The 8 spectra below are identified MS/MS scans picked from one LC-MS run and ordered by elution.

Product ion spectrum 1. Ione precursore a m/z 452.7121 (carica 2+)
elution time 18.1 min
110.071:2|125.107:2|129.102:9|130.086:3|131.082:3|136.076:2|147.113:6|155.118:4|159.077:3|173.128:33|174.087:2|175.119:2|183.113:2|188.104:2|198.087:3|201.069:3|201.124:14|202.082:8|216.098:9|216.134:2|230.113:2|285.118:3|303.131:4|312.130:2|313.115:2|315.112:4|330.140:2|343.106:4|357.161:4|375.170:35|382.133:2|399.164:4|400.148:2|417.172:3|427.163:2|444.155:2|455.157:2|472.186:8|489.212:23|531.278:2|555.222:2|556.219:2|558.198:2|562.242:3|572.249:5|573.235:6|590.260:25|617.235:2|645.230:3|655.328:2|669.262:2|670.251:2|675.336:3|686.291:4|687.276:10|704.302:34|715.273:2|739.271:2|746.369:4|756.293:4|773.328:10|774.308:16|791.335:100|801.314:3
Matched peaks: y1 (147.11), y2 (375.17), y3 (489.21), y4 (590.26), y5 (704.30), y6 (791.34), b2 (201.12), y1-H2O (129.10), y1-NH3 (130.09), y2-H2O (357.16), y3-NH3 (472.19), y4-H2O (572.25), y4-NH3 (573.24), y5-H2O (686.29), y5-NH3 (687.28), y6-H2O (773.33), y6-NH3 (774.31), b2-H2O (183.11), a2 (173.13), int. SN-CO (174.09), int. NT-CO (188.10), int. NT-H2O (198.09), int. SN (202.08), int. NT (216.10), int. SNT-H2O (285.12), int. SNT (303.13), int. NTN-H2O (312.13), int. NC[+125.0477]-CO (315.11), int. NTN (330.14), int. NC[+125.0477] (343.11), int. SNTN (417.17), int. TNC[+125.0477] (444.16), int. NTNC[+125.0477] (558.20)
Top hit: LSNTNC[+125.0477]K (0.90)

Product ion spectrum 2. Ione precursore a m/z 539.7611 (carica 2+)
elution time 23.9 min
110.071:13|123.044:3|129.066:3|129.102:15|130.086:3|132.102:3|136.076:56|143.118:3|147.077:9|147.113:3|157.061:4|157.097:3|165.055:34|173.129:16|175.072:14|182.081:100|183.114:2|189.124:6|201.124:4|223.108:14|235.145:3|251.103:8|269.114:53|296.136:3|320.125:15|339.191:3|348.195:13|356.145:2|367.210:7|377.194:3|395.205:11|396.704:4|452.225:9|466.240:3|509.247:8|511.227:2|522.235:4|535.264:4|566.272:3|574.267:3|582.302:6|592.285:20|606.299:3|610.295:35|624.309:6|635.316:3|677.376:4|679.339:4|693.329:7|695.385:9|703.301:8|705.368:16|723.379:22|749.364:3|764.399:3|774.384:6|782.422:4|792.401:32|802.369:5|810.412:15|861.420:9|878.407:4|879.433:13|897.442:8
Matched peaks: y1 (182.08), y2 (269.11), y3 (356.15), b2 (157.10), b4 (395.21), b5 (452.23), b6 (509.25), b7 (610.30), b8 (723.38), b9 (810.41), b10 (897.44), y2-H2O (251.10), b4-H2O (377.19), b7-H2O (592.29), b8-H2O (705.37), b9-H2O (792.40), b9-H2O^2 (396.70), b10-H2O (879.43), a2 (129.10), a4 (367.21), a7 (582.30), a8 (695.39), int. SS-CO (147.08), int. SS-H2O (157.06), int. LS-CO (173.13), int. SS (175.07), int. LS-H2O (183.11), int. LS (201.12), int. GTH (296.14), immonium H (110.07), immonium Y (136.08)
Top hit: VGTHGGTLSSY (0.99)

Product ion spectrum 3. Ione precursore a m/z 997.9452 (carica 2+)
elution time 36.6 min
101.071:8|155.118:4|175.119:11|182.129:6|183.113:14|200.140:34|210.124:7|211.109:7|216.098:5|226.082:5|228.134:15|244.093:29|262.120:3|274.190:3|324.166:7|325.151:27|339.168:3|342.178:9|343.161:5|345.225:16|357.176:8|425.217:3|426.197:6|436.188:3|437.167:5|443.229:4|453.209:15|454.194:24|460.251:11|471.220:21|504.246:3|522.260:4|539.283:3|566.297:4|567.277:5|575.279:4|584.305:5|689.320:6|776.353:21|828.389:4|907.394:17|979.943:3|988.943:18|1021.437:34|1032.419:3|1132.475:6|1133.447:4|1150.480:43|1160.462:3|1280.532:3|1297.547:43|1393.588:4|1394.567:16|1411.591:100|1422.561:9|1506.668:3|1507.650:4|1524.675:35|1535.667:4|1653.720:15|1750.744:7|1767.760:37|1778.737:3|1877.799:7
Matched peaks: y1 (175.12), y2 (274.19), y3 (345.23), y4 (460.25), y5 (575.28), y6 (689.32), y7 (776.35), y8 (907.39), y9 (1021.44), y10 (1150.48), y11 (1297.55), y12 (1411.59), y13 (1524.68), y14 (1653.72), y15 (1767.76), b2 (228.13), b3 (342.18), b4 (471.22), b5 (584.31), y4-NH3 (443.23), y10-H2O (1132.48), y10-NH3 (1133.45), y11-NH3 (1280.53), y12-H2O (1393.59), y12-NH3 (1394.57), y13-H2O (1506.67), y13-NH3 (1507.65), y15-NH3 (1750.74), b2-H2O (210.12), b2-NH3 (211.11), b3-H2O (324.17), b3-NH3 (325.15), b4-H2O (453.21), b5-H2O (566.30), b5-NH3 (567.28), b7-NH3 (828.39), a1 (101.07), a2 (200.14), precursor-H2O^2 (988.94), int. NE-CO (216.10), int. NE-H2O (226.08), int. NE (244.09), int. NF (262.12), int. NEI-H2O (339.17), int. VNE (343.16), int. NEI (357.18), int. EINF (504.25)
Top hit: QVNEINFENMSNDDAVR (0.99)

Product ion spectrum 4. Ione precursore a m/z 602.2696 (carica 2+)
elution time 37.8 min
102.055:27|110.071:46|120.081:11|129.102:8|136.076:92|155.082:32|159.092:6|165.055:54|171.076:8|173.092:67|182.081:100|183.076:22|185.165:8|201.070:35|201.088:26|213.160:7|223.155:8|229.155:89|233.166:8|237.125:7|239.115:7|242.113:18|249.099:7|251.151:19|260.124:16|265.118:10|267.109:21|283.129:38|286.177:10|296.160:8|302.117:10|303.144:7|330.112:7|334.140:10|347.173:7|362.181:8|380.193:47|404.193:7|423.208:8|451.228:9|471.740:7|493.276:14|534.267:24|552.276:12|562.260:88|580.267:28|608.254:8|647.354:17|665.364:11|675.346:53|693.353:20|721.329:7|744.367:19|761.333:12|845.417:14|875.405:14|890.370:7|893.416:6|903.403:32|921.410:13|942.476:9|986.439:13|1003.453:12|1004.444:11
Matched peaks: y1 (182.08), y2 (283.13), y5 (761.33), y6 (890.37), y7 (1003.45), b2 (201.09), b5 (580.27), b6 (693.35), b7 (921.41), y2-H2O (265.12), b2-H2O (183.08), b3-H2O (296.16), b5-H2O (562.26), b6-H2O (675.35), b7-H2O (903.40), b8-H2O (1004.44), a1 (102.06), a2 (173.09), a3 (286.18), a5 (552.28), a6 (665.36), a7 (893.42), int. HL-CO (223.16), int. EH-CO (239.12), int. EH-H2O (249.10), int. HL (251.15), int. EH (267.11), int. C[+125.0477]T-CO (302.12), int. C[+125.0477]T (330.11), int. LEH-H2O (362.18), int. LEH (380.19), int. ALEH (451.23), int. LEHL (493.28), immonium H (110.07), immonium Y (136.08)
Top hit: EALEHLC[+125.0477]TY (0.90)

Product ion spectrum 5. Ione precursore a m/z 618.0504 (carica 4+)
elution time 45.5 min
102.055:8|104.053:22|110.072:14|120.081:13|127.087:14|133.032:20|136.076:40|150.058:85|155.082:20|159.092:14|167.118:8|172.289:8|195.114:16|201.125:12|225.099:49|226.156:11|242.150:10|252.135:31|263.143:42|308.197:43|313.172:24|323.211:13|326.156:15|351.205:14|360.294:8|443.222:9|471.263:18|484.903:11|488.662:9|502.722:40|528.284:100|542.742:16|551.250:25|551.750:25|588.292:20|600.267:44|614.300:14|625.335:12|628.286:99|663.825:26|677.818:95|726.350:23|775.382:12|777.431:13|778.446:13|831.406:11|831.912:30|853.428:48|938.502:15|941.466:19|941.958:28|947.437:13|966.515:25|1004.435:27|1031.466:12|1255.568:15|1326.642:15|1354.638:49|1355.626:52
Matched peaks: y1 (150.06), y2 (263.14), y5 (588.29), b2 (225.10), b5 (600.27), b9 (1004.44), b9^2 (502.72), b10^2 (551.25), b12 (1255.57), b12^2 (628.29), b13 (1354.64), b13^2 (677.82), b14^2 (726.35), b16^2 (831.41), b18^2 (941.47), a13 (1326.64), int. GP-CO (127.09), int. GP (155.08), int. PP-CO (167.12), int. PP (195.11), int. GPP (252.14), int. PPL (308.20), int. PPM (326.16), int. PPGV (351.21), int. PPLY (471.26), int. PPLYG (528.28), int. PPLYGP (625.34), immonium M (104.05), immonium H (110.07), immonium Y (136.08), b10^2 13C (551.75)
Top hit: SHHTHPSYGPPGVPPLYGPPMLM (0.99)

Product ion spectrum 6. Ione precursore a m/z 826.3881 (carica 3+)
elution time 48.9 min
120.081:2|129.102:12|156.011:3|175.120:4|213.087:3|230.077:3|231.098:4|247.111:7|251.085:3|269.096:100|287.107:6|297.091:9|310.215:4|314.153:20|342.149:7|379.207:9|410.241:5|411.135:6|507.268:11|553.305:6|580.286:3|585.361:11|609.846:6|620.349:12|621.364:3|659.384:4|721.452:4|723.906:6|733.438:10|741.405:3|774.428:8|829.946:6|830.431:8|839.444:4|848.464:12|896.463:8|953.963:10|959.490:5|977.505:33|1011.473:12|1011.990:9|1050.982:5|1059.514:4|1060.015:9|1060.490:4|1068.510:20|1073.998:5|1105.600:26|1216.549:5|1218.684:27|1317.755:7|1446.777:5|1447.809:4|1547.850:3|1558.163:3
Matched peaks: y1 (175.12), y3 (379.21), y4 (507.27), y5 (620.35), y6 (733.44), y7 (848.46), y8 (977.51), y9 (1105.60), y9^2 (553.31), y10 (1218.68), y10^2 (609.85), y11 (1317.76), y11^2 (659.38), y12 (1446.78), y12^2 (723.91), y13 (1547.85), y13^2 (774.43), y15^2 (896.46), y16^2 (953.96), y18^2 (1068.51), b2 (342.15), y8-H2O (959.49), y14-H2O^2 (829.95), y14-NH3^2 (830.43), y18-H2O^2 (1059.51), a2 (314.15), int. ET-H2O (213.09), int. ND (230.08), int. ET (231.10), immonium F (120.08), y18-H2O^2 13C (1060.02)
Top hit: C[+125.0477]LNDDDETEVLKEDIIQGFR (0.90)

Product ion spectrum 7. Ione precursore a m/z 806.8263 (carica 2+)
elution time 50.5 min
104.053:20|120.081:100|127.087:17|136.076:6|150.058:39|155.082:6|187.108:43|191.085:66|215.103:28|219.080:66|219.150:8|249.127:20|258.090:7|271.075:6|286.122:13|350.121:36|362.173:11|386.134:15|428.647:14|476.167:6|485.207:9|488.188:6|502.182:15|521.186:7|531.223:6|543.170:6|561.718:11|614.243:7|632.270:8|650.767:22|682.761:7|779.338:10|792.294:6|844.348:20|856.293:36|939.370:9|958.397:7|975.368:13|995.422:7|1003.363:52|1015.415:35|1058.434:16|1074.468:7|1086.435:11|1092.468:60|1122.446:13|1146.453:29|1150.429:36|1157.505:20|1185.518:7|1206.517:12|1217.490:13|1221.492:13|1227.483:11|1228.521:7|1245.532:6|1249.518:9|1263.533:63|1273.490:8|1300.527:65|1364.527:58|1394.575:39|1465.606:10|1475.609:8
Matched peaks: y1 (150.06), y2 (249.13), y8 (995.42), y9 (1092.47), y10 (1206.52), y11 (1263.53), y12 (1394.58), y13 (1465.61), b2 (219.08), b3 (350.12), b5 (521.19), b8 (856.29), b9 (1003.36), b10 (1150.43), b12 (1364.53), y9-H2O (1074.47), y11-H2O (1245.53), b2-CH4SO (155.08), b3-CH4SO (286.12), b8-CH4SO (792.29), b9-CH4SO (939.37), b10-CH4SO (1086.44), b12-CH4SO (1300.53), a2 (191.09), a9 (975.37), int. VD-CO (187.11), int. VD (215.10), int. FVD (362.17), int. SE[Cation:Na]F (386.13), immonium M (104.05), immonium F (120.08)
Top hit: M[Oxidation]AMGNPSEFFVDVM, carrying a sodium ion in place of a proton (+21.982 Da) at an undetermined site (0.85); else anything else (0.15)

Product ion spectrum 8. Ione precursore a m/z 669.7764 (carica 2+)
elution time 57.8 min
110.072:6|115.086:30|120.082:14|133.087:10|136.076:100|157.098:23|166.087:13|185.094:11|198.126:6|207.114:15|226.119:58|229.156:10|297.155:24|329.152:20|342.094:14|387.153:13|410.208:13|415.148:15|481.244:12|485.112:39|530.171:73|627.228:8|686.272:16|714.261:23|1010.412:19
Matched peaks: y1 (166.09), y2 (329.15), b2 (415.15), b3 (530.17), b4 (627.23), b5 (714.26), b8 (1010.41), a2 (387.15), int. PS-CO (157.10), int. PS (185.09), int. PQ-CO (198.13), int. PQ (226.12), int. PSPQ (410.21), int. PSPQA (481.24), immonium F (120.08), immonium Y (136.08)
Top hit: C[+125.0477]WDPSPQAYF (0.90)

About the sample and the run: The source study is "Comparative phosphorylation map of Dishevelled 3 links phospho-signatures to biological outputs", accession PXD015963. The specimen is from Homo sapiens. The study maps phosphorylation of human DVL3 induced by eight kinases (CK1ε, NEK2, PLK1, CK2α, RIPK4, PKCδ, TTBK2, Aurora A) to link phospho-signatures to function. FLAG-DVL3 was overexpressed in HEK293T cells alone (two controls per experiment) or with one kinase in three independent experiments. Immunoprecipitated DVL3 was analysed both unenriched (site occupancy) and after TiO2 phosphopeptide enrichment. Sample details: strain: HEK293T; material: cells, anti-FLAG immunoprecipitate (DVL3 gel band); genotype: FLAG-DVL3 overexpression; treatment: NEK2 co-expression; extract: unenriched digest. Digestion: trypsin. Mass spectrometer: LTQ Orbitrap Elite. Fragmentation method: HCD.